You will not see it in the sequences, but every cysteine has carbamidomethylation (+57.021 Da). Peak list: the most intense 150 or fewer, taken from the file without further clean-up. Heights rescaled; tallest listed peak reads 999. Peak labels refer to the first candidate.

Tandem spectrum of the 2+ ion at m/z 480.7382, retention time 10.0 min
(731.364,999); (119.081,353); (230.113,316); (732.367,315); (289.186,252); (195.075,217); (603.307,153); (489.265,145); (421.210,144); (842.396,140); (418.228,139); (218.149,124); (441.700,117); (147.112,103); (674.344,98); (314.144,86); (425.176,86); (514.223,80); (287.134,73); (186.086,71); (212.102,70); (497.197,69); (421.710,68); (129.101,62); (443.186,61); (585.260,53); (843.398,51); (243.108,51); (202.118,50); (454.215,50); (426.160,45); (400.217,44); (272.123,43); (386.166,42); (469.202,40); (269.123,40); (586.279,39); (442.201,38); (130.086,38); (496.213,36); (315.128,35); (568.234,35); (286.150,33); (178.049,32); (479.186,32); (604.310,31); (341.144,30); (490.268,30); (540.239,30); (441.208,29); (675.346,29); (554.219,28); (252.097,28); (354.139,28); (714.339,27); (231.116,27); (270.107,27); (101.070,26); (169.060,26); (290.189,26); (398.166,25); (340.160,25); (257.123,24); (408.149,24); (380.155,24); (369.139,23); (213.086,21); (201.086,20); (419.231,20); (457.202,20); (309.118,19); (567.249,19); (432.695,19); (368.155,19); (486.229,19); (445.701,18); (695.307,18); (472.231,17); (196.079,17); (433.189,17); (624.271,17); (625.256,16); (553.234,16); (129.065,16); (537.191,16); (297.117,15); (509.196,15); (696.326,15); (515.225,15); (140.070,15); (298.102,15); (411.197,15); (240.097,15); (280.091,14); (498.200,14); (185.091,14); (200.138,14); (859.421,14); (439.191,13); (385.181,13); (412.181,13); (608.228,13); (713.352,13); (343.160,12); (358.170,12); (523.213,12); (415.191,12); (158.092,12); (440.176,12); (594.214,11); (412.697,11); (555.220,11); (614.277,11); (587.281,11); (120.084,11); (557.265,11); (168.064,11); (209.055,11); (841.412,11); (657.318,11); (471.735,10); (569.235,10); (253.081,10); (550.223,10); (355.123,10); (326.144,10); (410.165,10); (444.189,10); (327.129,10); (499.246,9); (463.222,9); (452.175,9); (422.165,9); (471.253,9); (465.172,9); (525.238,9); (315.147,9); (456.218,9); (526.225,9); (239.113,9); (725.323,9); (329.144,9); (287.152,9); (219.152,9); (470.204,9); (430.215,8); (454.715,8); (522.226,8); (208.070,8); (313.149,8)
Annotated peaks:
147.112	y1
218.149	y2
289.186	y3
418.228	y4
489.265	y5
603.307	y6
674.344	y7
731.364	y8
859.421	y9
430.215	y9(2+)
230.113	b2
287.134	b3
358.170	b4
129.101	y1-18
130.086	y1-17
200.138	y2-18
400.217	y4-18
471.253	y5-18
586.279	y6-17
657.318	y7-17
713.352	y8-18
714.339	y8-17
841.412	y9-18
842.396	y9-17
421.210	y9-18(2+)
212.102	b2-18
213.086	b2-17
269.123	b3-18
270.107	b3-17
340.160	b4-18
341.144	b4-17
525.238	b6-18
526.225	b6-17
725.323	b8-18
202.118	a2
471.735	precursor-18(2+)
129.065	int(GA)
158.092	int(QG-28)
186.086	int(QG)
201.086	int(AE)
243.108	int(GAN)
257.123	int(QGA)
272.123	int(AEA)
297.117	int(NAE-18)
314.144	int(GANA)
315.128	int(NAE)
343.160	int(AEAA)
386.166	int(ANAE)
101.070	imm(Q)
219.152	y2+i
231.116	b2+i
290.189	y3+i
315.147	int(GANA)+i
419.231	y4+i
421.710	y9-18(2+)+i
490.268	y5+i
587.281	y6-17+i
604.310	y6+i
675.346	y7+i
732.367	y8+i
843.398	y9-17+i
Peptide call: TQGANAEAAK
Probability: 99%
Modifications: none | Calculated mass: 959.4672 Da | Matched intensity: 64% | Cleavages seen: 9 of 9 | Neutral mass: 959.462 Da | Peptide ends: one end was not made by the enzyme | Residues whose order the peaks leave open: none

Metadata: The digesting enzyme was trypsin. Fragmentation was carried out by HCD, with Orbitrap Fusion Lumos as the instrument.